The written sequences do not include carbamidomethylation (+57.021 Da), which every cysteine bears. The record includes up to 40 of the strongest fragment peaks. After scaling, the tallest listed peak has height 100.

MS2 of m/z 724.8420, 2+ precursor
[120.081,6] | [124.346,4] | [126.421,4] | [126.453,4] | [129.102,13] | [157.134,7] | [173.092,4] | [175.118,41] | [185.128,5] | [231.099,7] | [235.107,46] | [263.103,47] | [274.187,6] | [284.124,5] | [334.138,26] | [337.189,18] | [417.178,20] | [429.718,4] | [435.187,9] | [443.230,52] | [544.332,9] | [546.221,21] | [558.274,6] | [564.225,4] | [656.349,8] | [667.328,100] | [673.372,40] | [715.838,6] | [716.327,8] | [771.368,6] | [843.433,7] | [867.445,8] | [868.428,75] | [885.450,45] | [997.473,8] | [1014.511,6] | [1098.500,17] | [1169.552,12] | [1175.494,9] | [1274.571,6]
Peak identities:
120.081,Imm-F
173.092,int(AT)
175.118,y1
231.099,int(TE)
235.107,a2
263.103,b2
274.187,y2
334.138,b3
417.178,b4-H2O
435.187,b4
443.230,y7++
544.332,y4
546.221,b5-H2O
558.274,y9++
564.225,b5
656.349,y5-NH3
667.328,y11++
673.372,y5
715.838,parent-H2O++
716.327,parent-NH3++
771.368,y6-NH3
867.445,y7-H2O
868.428,y7-NH3
885.450,y7
997.473,y8-NH3
1169.552,y10-NH3
1175.494,b10
1274.571,b11
Putative peptide: DFATEPDENRVR
P(correct): 99%
Close rivals: none in contention
Mods: none; Theoretical neutral mass: 1447.6692 Da; Explained intensity: 87%; Source protein: General negative regulator of transcription subunit 1 (SMACR_03402, A0A8S8ZQ14); Residues: 1143-1154; Taxon: Sordaria macrospora

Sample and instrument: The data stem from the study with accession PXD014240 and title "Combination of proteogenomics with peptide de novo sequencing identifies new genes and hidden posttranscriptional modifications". Taxon: Sordaria macrospora. Recorded for this sample: strain: R19027 (wild type); genotype: wild type; genome: PRJNA391581; material: mycelium; time: 7 days; medium: BMM liquid medium; method: trypsin digestion, pH 8. The proteins were cleaved with trypsin.